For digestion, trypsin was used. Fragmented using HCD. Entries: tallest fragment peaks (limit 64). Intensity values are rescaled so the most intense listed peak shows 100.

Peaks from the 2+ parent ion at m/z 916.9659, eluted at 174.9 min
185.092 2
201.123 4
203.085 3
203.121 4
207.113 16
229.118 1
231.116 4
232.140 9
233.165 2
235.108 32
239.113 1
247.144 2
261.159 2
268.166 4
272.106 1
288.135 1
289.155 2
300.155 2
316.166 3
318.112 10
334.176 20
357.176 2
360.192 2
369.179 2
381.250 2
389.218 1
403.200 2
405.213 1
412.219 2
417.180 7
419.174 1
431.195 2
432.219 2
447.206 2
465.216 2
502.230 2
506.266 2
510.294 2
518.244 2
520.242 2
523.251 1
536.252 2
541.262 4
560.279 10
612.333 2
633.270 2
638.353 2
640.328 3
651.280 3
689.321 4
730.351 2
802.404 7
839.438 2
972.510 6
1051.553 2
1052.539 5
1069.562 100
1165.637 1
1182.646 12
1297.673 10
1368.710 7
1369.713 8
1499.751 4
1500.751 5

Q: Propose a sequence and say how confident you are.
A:
1) SFVMADIPGIIEGAAEGR (0.99)

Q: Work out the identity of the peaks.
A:
232.140 y2+
432.219 y4+
560.279 y6+
689.321 y7+
802.404 y8+
972.510 y10+
1069.562 y11+
1182.646 y12+
1297.673 y13+
1368.710 y14+
1499.751 y15+
235.108 b2+
334.176 b3+
465.216 b4+
536.252 b5+
651.280 b6+
1051.553 y11-H2O+
1052.539 y11-NH3+
316.166 b3-H2O+
447.206 b4-H2O+
518.244 b5-H2O+
633.270 b6-H2O+
207.113 a2+
201.123 int DI-CO
203.085 int MA
203.121 int VM-CO
229.118 int DI
231.116 int VM
247.144 int FV
268.166 int IPG
300.155 int ADI
318.112 int MAD
381.250 int IPGI
417.180 int VMAD
431.195 int MADI
510.294 int PGIIE
1369.713 y14+ isotope
1500.751 y15+ isotope

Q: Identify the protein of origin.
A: GTPase Obg (obg, Q8KAF0), residues 208 to 225.